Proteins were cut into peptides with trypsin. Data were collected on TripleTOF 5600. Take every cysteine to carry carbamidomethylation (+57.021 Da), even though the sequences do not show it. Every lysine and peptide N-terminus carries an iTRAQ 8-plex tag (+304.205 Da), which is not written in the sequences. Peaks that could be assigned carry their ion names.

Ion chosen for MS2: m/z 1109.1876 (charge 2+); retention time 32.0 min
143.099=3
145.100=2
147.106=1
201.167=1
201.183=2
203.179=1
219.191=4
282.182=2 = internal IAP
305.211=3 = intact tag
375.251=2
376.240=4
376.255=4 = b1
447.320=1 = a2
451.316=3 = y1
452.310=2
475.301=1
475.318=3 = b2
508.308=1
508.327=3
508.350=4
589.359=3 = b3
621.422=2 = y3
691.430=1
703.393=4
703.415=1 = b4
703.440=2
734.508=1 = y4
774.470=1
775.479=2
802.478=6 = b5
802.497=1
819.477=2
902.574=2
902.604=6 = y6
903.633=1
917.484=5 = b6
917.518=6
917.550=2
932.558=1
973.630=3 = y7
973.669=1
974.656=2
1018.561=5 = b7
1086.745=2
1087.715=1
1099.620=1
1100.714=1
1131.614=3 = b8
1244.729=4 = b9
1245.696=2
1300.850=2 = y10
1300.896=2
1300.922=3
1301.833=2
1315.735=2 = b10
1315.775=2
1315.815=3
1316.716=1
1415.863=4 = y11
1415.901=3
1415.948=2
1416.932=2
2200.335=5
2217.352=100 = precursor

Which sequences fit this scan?
1. AVNNVN(deam)TIIAPALIGK (0.99)

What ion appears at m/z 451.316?
At m/z 451.316: y1, corresponding to the last residue (K), charge 1+.

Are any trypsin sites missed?
The peptide contains none.

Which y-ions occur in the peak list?
y1, y3, y4, y6, y7, y10 and y11.

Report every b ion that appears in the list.
b1, b2, b3, b4, b5, b6, b7, b8, b9 and b10.